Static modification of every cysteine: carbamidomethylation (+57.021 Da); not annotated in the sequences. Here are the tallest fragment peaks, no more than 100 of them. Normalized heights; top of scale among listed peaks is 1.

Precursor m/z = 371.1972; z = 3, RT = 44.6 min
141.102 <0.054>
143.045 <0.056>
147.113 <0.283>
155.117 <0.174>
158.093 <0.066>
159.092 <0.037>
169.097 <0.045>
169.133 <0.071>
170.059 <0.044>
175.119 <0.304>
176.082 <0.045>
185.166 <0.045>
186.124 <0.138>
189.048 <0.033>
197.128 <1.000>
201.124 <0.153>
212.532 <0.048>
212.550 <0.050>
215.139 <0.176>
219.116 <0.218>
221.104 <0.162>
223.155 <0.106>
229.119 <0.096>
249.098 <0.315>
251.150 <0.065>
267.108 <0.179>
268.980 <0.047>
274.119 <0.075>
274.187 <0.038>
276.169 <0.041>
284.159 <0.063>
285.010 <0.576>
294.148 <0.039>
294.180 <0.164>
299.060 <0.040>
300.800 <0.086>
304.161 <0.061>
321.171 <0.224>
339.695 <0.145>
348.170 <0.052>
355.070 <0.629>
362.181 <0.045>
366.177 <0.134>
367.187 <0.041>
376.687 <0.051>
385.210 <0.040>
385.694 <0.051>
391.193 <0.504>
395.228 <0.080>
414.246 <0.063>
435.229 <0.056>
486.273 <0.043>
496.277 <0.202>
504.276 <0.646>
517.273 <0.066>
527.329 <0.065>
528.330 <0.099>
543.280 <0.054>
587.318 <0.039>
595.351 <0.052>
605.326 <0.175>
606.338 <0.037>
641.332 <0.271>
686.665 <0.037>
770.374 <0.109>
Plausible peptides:
- EIVEHLSER - 0.99
PTMs: none
Mass error: +2.5 ppm
Bonds covered: 7 of 8
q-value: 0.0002
Neutral mass: 1110.570 Da
Residues the ladder does not order: E1-I2
Peak annotations:
ion	m/z
y_4	504.276
y_3	391.193
y_1	175.119
y_5	641.332
y_5++	321.171
a_2	215.139
internal VEH	366.177
y_6	770.374
y_1-NH3	158.093
y_2	304.161
y_7++	435.229
y_6-H2O++	376.687
y_6++	385.694
y_4-H2O	486.273

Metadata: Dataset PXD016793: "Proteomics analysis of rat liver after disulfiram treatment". The sample was taken from Rattus norvegicus. The sample: strain: Sprague-Dawley; material: liver; treatment: none (standard diet alone); dose: 0 mg/kg body weight; medium: standard diet; time: 12 weeks. Digest: trypsin. MS2 spectra: HCD, acquired on Q Exactive.